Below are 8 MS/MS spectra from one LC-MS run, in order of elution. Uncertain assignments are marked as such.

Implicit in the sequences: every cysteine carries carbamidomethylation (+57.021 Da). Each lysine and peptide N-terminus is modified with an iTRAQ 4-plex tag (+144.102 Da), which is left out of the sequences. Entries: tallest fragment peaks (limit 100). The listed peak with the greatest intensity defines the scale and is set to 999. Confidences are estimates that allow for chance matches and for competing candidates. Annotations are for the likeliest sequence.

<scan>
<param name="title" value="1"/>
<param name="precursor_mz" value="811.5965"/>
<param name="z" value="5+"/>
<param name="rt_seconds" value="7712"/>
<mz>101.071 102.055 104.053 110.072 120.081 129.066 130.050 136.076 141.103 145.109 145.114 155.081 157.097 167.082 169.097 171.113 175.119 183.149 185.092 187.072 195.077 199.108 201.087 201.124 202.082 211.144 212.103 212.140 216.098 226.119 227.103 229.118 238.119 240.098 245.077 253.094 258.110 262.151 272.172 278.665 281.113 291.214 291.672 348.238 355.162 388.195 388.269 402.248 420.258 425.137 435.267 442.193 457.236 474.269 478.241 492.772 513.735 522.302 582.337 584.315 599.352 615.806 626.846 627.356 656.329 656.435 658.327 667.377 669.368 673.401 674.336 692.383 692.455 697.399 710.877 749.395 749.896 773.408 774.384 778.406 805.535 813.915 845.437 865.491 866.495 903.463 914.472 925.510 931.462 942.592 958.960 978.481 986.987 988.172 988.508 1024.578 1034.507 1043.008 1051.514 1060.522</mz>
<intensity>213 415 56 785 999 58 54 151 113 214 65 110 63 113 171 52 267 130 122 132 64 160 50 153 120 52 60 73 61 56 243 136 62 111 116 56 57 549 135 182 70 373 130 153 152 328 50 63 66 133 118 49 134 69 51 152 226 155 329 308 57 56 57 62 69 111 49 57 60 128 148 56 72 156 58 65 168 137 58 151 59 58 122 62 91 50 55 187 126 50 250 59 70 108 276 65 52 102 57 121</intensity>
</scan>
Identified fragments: imm. Q at 101.071 | imm. E at 102.055 | imm. H at 110.072 | imm. F at 120.081 | whole tag at 145.109 | y1 at 291.214 | internal PEQ at 355.162 | b2 at 388.195 | y2-18 at 402.248 | y2 at 420.258 | internal PEQS at 442.193 | b4 at 584.315 | y3 at 692.455 | b5 at 697.399 | y4 at 805.535 | y12-98^2+ at 845.437 | b7 at 925.510 | y14-98^2+ at 931.462 | y5 at 942.592 | b8 at 1024.578
Proposed sequence: ENPVLDIVSNPEQSAVEQGDS[Phospho]NSSFNEHLKEK as its M+1 isotope
Reliability: 30%
Other candidates: ENPVLDIVSNPEQSAVEQGDSNS[Phospho]SFNEHLKEK as its M+1 isotope (prob. 25%); ENPVLDIVSNPEQSAVEQGDSNSS[Phospho]FNEHLKEK as its M+1 isotope (prob. 20%); ENPVLDIVS[Phospho]NPEQSAVEQGDSNSSFNEHLKEK as its M+1 isotope (prob. 5%)

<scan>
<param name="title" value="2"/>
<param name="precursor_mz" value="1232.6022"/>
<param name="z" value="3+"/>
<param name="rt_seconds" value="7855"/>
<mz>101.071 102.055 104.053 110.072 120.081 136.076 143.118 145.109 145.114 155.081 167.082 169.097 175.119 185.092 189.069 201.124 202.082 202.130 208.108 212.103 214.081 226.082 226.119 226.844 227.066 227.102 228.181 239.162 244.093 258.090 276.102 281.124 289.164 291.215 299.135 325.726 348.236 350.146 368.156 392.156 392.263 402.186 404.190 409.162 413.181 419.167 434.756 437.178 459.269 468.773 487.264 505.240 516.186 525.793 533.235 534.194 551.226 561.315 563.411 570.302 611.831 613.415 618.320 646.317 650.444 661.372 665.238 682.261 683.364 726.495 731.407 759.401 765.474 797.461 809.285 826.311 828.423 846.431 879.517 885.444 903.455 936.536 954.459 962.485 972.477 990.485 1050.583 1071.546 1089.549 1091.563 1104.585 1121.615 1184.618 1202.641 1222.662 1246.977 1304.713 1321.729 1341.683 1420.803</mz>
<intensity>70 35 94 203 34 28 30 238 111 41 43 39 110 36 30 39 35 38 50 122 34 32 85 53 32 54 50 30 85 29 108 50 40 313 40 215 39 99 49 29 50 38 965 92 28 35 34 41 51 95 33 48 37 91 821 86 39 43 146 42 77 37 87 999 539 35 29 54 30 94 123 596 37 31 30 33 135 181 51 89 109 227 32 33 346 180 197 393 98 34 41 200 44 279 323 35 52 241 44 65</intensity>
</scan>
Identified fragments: imm. E at 102.055 | imm. M at 104.053 | whole tag at 145.109 | internal SP-18 at 167.082 | internal SP at 185.092 | internal GM at 189.069 | internal LS at 201.124 | internal NS at 202.082 | b1 at 202.130 | internal PN at 212.103 | internal SPN-18 at 281.124 | b2 at 289.164 | y1 at 291.215 | internal SPN at 299.135 | y3^2+ at 325.726 | b3 at 404.190 | internal PNSN at 413.181 | y6^2+ at 468.773 | a4 at 505.240 | y7^2+ at 525.793 | b4 at 533.235 | y8^2+ at 561.315 | y2 at 563.411 | y9^2+ at 611.831 | a5 at 618.320 | b5 at 646.317 | y3 at 650.444 | y10^2+ at 661.372 | a6 at 731.407 | b6 at 759.401 | y4 at 765.474 | b7-18 at 828.423 | b7 at 846.431 | y5 at 879.517 | b8-18 at 885.444 | b8 at 903.455 | y6 at 936.536 | b9-18 at 972.477 | b9 at 990.485 | y7 at 1050.583 | b10-18 at 1071.546 | b10 at 1089.549 | y8-17 at 1104.585 | y8 at 1121.615 | b11-18 at 1184.618 | b11 at 1202.641 | y9 at 1222.662 | y10-17 at 1304.713 | y10 at 1321.729 | y11 at 1420.803
Proposed sequence: GSDELLSGSVLSSPNSNMS[Phospho]GMVVTANGNDSKK as its M+1 isotope
Reliability: 35%
Other candidates: GSDELLSGSVLSSPNS[Phospho]NMSGMVVTANGNDSKK as its M+1 isotope (prob. 35%); GSDELLSGSVLSS[Phospho]PNSNMSGMVVTANGNDSKK as its M+1 isotope (prob. 15%)

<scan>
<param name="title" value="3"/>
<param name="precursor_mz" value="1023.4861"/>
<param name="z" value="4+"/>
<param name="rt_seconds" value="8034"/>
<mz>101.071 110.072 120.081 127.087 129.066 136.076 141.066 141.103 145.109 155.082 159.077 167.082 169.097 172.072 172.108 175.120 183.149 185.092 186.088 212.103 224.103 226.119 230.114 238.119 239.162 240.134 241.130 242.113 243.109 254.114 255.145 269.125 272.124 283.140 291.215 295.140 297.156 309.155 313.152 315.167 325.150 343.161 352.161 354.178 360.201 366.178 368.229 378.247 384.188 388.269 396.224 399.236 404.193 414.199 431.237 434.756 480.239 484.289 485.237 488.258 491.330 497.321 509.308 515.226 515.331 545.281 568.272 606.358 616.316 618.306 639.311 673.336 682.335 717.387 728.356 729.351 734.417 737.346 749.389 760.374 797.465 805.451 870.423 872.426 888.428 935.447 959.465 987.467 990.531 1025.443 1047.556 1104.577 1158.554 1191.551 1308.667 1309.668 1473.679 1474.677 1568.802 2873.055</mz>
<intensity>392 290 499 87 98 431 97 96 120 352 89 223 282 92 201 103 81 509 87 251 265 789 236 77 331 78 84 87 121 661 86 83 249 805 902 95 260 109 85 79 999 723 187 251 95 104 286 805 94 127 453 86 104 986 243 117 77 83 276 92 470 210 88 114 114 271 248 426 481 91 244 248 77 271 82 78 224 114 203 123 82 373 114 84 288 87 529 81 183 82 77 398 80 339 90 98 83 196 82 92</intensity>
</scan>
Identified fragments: imm. Q at 101.071 | imm. F at 120.081 | imm. Y at 136.076 | whole tag at 145.109 | internal GGG at 172.072 | internal GAG at 186.088 | internal GQG at 243.109 | internal PGQ at 283.140 | y1 at 291.215 | internal PQA at 297.156 | internal QPQ at 354.178 | b3 at 360.201 | y2 at 378.247 | internal PQGL at 396.224 | b4 at 431.237 | b5 at 488.258 | y3 at 491.330 | internal PQGLL at 509.308 | b6 at 545.281 | y4 at 606.358 | b7 at 616.316 | b8 at 673.336 | y5-17 at 717.387 | y5 at 734.417 | b9 at 760.374 | y6 at 805.451 | b10-18 at 870.423 | b10 at 888.428 | b11 at 959.465 | y8 at 990.531 | y9 at 1047.556 | y10 at 1104.577 | b13-98 at 1191.551 | y12 at 1308.667 | y12 iso1 at 1309.668 | b16-98 at 1473.679 | b16-98 iso1 at 1474.677
Proposed sequence: ASGAGGAGSQAYS[Phospho]PGQPQGLLGPQAYGQGFGGGQAQDLSK as its M+2 isotope
Reliability: 99%

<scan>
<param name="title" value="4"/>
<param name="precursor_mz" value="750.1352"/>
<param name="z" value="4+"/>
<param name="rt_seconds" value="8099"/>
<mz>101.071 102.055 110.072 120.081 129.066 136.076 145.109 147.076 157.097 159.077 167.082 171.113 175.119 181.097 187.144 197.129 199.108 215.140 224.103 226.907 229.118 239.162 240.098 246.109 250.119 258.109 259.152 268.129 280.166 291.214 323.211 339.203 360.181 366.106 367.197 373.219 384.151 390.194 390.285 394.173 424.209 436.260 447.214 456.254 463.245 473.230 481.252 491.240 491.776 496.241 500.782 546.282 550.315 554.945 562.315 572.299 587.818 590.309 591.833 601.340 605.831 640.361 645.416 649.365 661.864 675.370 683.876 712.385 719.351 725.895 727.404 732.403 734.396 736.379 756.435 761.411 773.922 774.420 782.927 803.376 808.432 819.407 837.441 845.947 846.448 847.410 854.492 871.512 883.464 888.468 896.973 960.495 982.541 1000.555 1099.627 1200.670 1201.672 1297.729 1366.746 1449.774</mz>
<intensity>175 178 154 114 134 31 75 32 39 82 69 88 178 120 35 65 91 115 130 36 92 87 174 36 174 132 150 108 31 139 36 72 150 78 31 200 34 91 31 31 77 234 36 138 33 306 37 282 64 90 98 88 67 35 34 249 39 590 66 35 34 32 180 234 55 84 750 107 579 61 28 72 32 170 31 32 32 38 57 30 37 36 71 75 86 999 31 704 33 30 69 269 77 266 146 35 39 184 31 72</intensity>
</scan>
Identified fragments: imm. Q at 101.071 | imm. E at 102.055 | whole tag at 145.109 | y1 at 175.119 | internal TGS at 246.109 | b1 at 259.152 | y4^2+ at 323.211 | internal PTS[Phospho] at 366.106 | y3 at 373.219 | y6^2+ at 436.260 | y7-18^2+ at 491.776 | y7^2+ at 500.782 | y8^2+ at 550.315 | y13^3+ at 554.945 | y9-18^2+ at 591.833 | y10-18^2+ at 640.361 | y4 at 645.416 | y10^2+ at 649.365 | y11-98^2+ at 683.876 | y12-98^2+ at 734.396 | y13-98^2+ at 782.927 | y6-17 at 854.492 | y6 at 871.512 | y7-18 at 982.541 | y7 at 1000.555 | y8 at 1099.627 | y9 at 1200.670 | y9 iso1 at 1201.672 | y10 at 1297.729 | y11-98 at 1366.746
Proposed sequence: NM[Oxidation]TVEQLLTGSPTS[Phospho]PTVEPEKPTR as its M+1 isotope
Reliability: 90%

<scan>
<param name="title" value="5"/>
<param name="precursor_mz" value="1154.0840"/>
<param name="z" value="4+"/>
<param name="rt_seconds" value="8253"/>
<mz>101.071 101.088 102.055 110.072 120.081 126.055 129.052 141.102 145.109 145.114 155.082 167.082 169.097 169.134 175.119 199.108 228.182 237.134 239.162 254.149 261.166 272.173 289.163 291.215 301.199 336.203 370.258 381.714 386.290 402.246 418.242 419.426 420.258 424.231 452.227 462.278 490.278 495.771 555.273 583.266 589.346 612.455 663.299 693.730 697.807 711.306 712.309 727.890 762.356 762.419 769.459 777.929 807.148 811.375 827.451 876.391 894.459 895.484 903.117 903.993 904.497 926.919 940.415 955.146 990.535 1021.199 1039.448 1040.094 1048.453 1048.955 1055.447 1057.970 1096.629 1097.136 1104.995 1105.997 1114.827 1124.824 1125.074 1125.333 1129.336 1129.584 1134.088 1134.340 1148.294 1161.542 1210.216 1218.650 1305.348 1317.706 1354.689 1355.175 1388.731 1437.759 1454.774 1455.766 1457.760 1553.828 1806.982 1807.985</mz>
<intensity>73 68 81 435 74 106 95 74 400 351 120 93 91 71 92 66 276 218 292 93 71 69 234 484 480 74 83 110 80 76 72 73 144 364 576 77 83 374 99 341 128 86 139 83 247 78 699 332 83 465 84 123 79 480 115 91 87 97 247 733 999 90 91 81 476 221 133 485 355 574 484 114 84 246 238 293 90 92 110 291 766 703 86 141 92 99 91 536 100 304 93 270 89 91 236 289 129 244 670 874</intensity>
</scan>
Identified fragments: imm. Q at 101.071 | imm. E at 102.055 | imm. H at 110.072 | whole tag at 145.109 | internal PG at 155.082 | internal VH at 237.134 | internal PGV at 254.149 | a2 at 261.166 | b2 at 289.163 | y1 at 291.215 | internal VVH at 336.203 | internal KP at 370.258 | y5^2+ at 381.714 | internal LK at 386.290 | y2-18 at 402.246 | y2 at 420.258 | a3 at 424.231 | b3 at 452.227 | internal PGVVH at 490.278 | y7^2+ at 495.771 | a4 at 555.273 | b4 at 583.266 | internal PGVVHV at 589.346 | internal LILK at 612.455 | b10^2+ at 663.299 | y16^3+ at 693.730 | b11-98^2+ at 697.807 | b5 at 712.309 | y11^2+ at 727.890 | y5 at 762.419 | b6 at 811.375 | y15-17^2+ at 895.484 | y15^2+ at 903.993 | y15^2+ iso1 at 904.497 | b7 at 940.415 | y7 at 990.535 | y16^2+ at 1040.094 | b17-98^2+ at 1048.453 | b17-98^2+ iso1 at 1048.955 | b8 at 1055.447 | y17^2+ at 1096.629 | y17^2+ iso1 at 1097.136 | b18-98^2+ at 1104.995 | b19-98^2+ at 1161.542 | y9 at 1218.650 | y10 at 1317.706 | y11-17 at 1437.759 | y11 at 1454.774 | y11 iso1 at 1455.766 | y12 at 1553.828 | y15 at 1806.982 | y15 iso1 at 1807.985
Proposed sequence: GSYMEVEDNRS[Phospho]QVETEDLILKPGVVHVIDIDRGEEK as its M+2 isotope
Reliability: 90%
Other candidates: GSYMEVEDNRSQVET[Phospho]EDLILKPGVVHVIDIDRGEEK as its M+2 isotope (prob. 5%)

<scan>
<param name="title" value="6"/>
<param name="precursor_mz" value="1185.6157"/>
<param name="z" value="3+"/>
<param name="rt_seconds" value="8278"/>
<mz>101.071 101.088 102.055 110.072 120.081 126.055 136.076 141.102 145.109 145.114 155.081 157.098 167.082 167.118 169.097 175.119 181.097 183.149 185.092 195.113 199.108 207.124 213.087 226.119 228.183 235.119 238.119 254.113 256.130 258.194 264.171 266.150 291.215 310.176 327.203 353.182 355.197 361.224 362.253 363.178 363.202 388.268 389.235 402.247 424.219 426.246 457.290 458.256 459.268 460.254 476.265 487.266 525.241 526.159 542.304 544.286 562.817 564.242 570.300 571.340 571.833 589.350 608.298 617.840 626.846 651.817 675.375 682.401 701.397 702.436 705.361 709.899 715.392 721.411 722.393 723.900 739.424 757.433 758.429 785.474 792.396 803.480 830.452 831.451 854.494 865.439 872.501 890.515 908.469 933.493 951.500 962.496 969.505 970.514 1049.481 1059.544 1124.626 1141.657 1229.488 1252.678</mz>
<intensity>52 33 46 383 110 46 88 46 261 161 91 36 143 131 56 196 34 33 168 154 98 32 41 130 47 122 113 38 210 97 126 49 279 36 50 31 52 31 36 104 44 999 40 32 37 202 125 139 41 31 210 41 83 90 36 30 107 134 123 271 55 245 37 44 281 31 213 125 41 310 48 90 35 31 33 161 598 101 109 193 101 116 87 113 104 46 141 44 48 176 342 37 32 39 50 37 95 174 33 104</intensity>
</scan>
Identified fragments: imm. Q at 101.071 | imm. H at 110.072 | internal PA-28 at 141.102 | whole tag at 145.109 | internal GP at 155.081 | internal SP-28 at 157.098 | internal SP-18 at 167.082 | internal PP-28 at 167.118 | internal PA at 169.097 | internal SP at 185.092 | internal PP at 195.113 | internal PH-28 at 207.124 | internal QP at 226.119 | internal PH at 235.119 | internal PAS-18 at 238.119 | internal PAS at 256.130 | b1 at 258.194 | internal PPA at 266.150 | y1 at 291.215 | internal PPAS at 353.182 | internal PSAV at 355.197 | internal PHQ at 363.178 | internal PPPA at 363.202 | y2 at 388.268 | b2 at 389.235 | internal PPASA at 424.219 | y3-98 at 457.290 | b3-18 at 458.256 | internal PPPPA at 460.254 | b3 at 476.265 | b9^2+ at 562.817 | b4-18 at 571.340 | b4 at 589.350 | b10-18^2+ at 617.840 | b10^2+ at 626.846 | b11^2+ at 675.375 | y5-98 at 682.401 | b5 at 702.436 | b12-17^2+ at 715.392 | b12^2+ at 723.900 | y6-98 at 739.424 | b6-18 at 785.474 | b6 at 803.480 | b7-18 at 872.501 | b7 at 890.515 | b9 at 1124.626 | b10 at 1252.678
Proposed sequence: LMSLLTSPHQPPPPPPASASPSAVPNGPQS[Phospho]PK as its M+2 isotope
Reliability: 80%
Other candidates: LMSLLTSPHQPPPPPPAS[Phospho]ASPSAVPN[Deamidated]GPQSPK as its M+1 isotope (prob. 5%); LMSLLTSPHQPPPPPPASAS[Phospho]PSAVPNGPQSPK as its M+2 isotope (prob. 5%)

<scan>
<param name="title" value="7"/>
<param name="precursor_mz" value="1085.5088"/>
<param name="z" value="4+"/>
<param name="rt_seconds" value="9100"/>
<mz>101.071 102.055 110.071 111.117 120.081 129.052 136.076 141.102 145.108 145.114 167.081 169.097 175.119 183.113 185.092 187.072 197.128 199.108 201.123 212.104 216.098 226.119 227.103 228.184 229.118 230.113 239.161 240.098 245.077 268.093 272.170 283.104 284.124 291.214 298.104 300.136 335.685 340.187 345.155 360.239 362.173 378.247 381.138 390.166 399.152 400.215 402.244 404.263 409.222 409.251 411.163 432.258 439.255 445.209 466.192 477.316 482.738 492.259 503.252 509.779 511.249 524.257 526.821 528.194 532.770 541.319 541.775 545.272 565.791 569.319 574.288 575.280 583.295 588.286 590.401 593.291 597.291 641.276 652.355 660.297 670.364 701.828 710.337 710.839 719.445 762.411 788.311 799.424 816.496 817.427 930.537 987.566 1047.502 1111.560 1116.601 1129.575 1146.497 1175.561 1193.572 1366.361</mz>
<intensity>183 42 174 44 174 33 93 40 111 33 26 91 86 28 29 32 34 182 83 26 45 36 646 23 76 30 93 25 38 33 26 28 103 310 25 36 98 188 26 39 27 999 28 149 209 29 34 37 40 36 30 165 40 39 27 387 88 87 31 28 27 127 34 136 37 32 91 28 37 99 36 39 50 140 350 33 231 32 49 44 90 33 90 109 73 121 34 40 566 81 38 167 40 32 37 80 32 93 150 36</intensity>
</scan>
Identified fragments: imm. Q at 101.071 | imm. E at 102.055 | imm. H at 110.071 | imm. F at 120.081 | imm. Y at 136.076 | internal PA-28 at 141.102 | whole tag at 145.108 | internal PA at 169.097 | internal SI-18 at 183.113 | internal AD at 187.072 | internal PE-28 at 199.108 | internal SI at 201.123 | internal NP at 212.104 | internal SQ at 216.098 | internal QP at 226.119 | internal PE at 227.103 | internal LD at 229.118 | internal TQ at 230.113 | y3^2+ at 239.161 | internal DE at 245.077 | internal PAD at 284.124 | y1 at 291.214 | b5^2+ at 335.685 | internal PEL at 340.187 | y2-18 at 360.239 | y2 at 378.247 | internal PADD at 399.152 | b6-18^2+ at 400.215 | a3 at 404.263 | b6^2+ at 409.222 | b3 at 432.258 | internal PELV at 439.255 | y3 at 477.316 | b7^2+ at 482.738 | b8-18^2+ at 524.257 | internal PADDE at 528.194 | a4 at 541.319 | b4 at 569.319 | b9-18^2+ at 588.286 | y4 at 590.401 | b9^2+ at 597.291 | internal PADDEL at 641.276 | b5-18 at 652.355 | b5 at 670.364 | b11-17^2+ at 701.828 | b11^2+ at 710.337 | b11^2+ iso1 at 710.839 | y5 at 719.445 | b6-18 at 799.424 | y6 at 816.496 | b6 at 817.427 | y7 at 930.537 | y8 at 987.566 | b8-18 at 1047.502 | y9 at 1116.601 | b9-64 at 1129.575 | b9-18 at 1175.561 | b9 at 1193.572
Proposed sequence: SSIHTFM[Oxidation]TQPEY[Phospho]PADDELSQSFLDIQEGNPELVSK as its M+2 isotope
Reliability: 35%
Other candidates: SSIHTFM[Oxidation]TQPEYPADDELS[Phospho]QSFLDIQEGNPELVSK as its M+2 isotope (prob. 25%); SSIHTFM[Oxidation]TQPEYPADDELSQS[Phospho]FLDIQEGNPELVSK as its M+2 isotope (prob. 20%)

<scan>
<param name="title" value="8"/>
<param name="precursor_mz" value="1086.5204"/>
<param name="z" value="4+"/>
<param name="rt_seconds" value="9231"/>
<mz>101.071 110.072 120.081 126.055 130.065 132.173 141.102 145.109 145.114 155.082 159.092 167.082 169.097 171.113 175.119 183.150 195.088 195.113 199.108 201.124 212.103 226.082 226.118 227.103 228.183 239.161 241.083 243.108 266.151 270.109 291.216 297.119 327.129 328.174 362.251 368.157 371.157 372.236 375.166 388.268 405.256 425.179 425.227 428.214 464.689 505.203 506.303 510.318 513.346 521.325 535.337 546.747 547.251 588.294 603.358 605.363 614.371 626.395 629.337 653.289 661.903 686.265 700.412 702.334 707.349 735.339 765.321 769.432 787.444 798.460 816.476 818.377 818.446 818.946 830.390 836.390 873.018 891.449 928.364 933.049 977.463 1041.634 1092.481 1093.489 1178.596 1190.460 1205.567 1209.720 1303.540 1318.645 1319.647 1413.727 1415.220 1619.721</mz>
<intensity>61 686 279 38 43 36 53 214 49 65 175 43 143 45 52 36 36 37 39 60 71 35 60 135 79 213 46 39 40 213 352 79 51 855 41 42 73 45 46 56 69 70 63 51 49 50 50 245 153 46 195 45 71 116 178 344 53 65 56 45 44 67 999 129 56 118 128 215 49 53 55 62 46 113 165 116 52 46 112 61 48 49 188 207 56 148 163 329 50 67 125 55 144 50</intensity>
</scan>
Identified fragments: imm. Q at 101.071 | imm. H at 110.072 | imm. F at 120.081 | internal PA-28 at 141.102 | whole tag at 145.109 | internal PG at 155.082 | imm. W at 159.092 | internal PA at 169.097 | internal LG at 171.113 | internal GH at 195.088 | internal PP at 195.113 | internal PT at 199.108 | internal GPA at 226.118 | internal NQ at 243.108 | internal PGD at 270.109 | y1 at 291.216 | b3-98 at 328.174 | internal PGDT at 371.157 | internal PYN at 375.166 | y2 at 405.256 | b4-98 at 425.227 | internal NQFD at 505.203 | y3 at 506.303 | y7-98^2+ at 521.325 | b5-98 at 588.294 | y4 at 603.358 | y9-98^2+ at 605.363 | y10-98^2+ at 661.903 | b5 at 686.265 | y5 at 700.412 | b6-98 at 702.334 | internal PYNQFD at 765.321 | y6-98 at 769.432 | y12-98^2+ at 798.460 | b7-98 at 830.390 | b7 at 928.364 | b8-98 at 977.463 | y7-98 at 1041.634 | b9-98 at 1092.481 | b9-98 iso1 at 1093.489 | b9 at 1190.460 | b10-98 at 1205.567 | y9-98 at 1209.720 | b10 at 1303.540 | b11-98 at 1318.645 | b11-98 iso1 at 1319.647
Proposed sequence: GGS[Phospho]PYNQFDIIPGDTLGGHTGPAGDSWLPAKS[Phospho]PPTNK as its M+1 isotope
Reliability: 99%

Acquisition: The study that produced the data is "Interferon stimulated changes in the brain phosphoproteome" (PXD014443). Organism(s): Mus musculus. Conditions of this sample: material: primary astrocytes; extract: singly phosphorylated peptides; fraction: 2. The proteins had been digested by trypsin. The instrument in this experiment was Q Exactive.